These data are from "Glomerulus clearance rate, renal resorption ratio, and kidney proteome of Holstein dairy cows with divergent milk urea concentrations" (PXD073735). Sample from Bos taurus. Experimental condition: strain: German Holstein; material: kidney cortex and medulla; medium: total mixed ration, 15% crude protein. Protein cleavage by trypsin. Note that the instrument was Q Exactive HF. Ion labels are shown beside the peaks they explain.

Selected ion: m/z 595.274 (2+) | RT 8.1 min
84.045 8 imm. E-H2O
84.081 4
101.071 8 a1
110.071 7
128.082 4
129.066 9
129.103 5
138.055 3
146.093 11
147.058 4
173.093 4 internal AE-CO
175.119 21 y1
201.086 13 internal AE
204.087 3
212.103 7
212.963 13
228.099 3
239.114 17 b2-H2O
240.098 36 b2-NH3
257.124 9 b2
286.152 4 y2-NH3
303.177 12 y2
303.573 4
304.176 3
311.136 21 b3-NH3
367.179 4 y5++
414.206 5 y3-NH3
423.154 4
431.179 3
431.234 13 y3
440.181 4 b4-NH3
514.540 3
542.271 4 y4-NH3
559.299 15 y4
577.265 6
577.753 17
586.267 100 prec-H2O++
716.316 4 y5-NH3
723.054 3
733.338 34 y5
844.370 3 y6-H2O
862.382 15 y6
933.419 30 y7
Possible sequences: {"QQAEC(pam)QQQR": 0.99}
Modified residues: propionamide on C5
Formula: C45H76N18O18S
Calculated monoisotopic mass: 1188.5306 Da
Protein match: Agrin (AGRN, A0A3Q1LTY7)
Precursor neutral mass: 1188.533 Da